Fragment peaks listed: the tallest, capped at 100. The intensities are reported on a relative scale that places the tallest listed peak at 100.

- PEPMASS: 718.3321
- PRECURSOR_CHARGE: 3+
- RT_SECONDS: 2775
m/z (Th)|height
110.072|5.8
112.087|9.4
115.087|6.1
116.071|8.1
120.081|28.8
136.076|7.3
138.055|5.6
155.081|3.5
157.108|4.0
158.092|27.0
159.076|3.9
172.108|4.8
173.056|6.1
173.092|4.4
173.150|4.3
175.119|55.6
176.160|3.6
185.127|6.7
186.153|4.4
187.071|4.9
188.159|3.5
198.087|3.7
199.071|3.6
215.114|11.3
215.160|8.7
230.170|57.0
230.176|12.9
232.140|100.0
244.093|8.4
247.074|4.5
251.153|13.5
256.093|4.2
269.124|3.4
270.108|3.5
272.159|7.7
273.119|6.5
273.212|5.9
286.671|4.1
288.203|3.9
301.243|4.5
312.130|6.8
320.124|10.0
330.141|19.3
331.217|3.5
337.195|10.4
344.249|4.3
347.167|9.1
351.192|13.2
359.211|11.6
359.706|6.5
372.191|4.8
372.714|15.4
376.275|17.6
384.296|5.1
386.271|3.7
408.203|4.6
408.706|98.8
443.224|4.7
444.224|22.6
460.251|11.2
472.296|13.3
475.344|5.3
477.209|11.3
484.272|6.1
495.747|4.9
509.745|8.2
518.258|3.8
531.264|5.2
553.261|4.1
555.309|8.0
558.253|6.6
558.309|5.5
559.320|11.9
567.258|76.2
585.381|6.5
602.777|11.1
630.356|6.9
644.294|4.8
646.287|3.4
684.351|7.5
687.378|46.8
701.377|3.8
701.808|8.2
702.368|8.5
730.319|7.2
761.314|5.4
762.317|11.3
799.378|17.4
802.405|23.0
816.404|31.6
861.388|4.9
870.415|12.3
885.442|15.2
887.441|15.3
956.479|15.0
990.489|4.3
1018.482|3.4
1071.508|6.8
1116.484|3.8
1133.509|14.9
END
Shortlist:
1) [+229.1629]-RDAEDAMDAM[+15.9949]DGAVLDGR - 99%
Mods: a TMT 6/10/11-plex tag on the N-terminus and oxidation on M10 | Calculated mass: 2151.9728 Da | Error: +0.8 ppm | Explained intensity: 70% | Protein match: Serine/arginine-rich splicing factor 2 (SRSF2, Q01130) | Position in protein: 66-83 | Organism: Homo sapiens | Neutral mass: 2151.974 Da | Residues the ladder does not order: none
Ions assigned: 232.14 [y2]; 408.71 [b5 2+]; 567.26 [b8 2+]; 230.17 [tag ion]; 175.12 [y1]; 687.38 [y7]; 816.40 [b5]; 158.09 [y1-NH3]; 802.41 [y8]; 444.22 [b6 2+]; 330.14 [y3-NH3]; 799.38 [b5-NH3]; 887.44 [b6]; 885.44 [y9-CH4SO]; 956.48 [y10-CH4SO]; 1133.51 [b8]; 251.15 [b2 2+]; 351.19 [b4 2+]; 870.42 [b6-NH3]; 559.32 [y5]; 762.32 [b12 2+]; 215.11 [y2-NH3]; 460.25 [y4]; 602.78 [b9 2+]; 112.09 [immonium R-NH3]; 347.17 [y3]; 244.09 [int. DGA]; 509.75 [b7 2+]; 555.31 [b3-NH3]; 684.35 [b4-NH3]; 630.36 [y6]; 1071.51 [y11-CH4SO]; 558.25 [b8-H2O 2+]; 484.27 [b2-NH3]; 173.06 [int. DG]; 187.07 [int. DA]; 443.22 [y4-NH3]; 247.07 [int. MD]; 990.49 [a7]; 286.67 [b3 2+]; 157.11 [y1-H2O]; 159.08 [int. DA-CO]; 1116.48 [b8-NH3]; 701.38 [b4]; 386.27 [b1]; 1018.48 [b7]

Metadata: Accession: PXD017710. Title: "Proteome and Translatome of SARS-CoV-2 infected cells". This one is from Homo sapiens. Experimental condition: run type: fraction series; material: cells; fraction: 1. The proteins were cleaved with trypsin. Acquired on Q Exactive HF with HCD.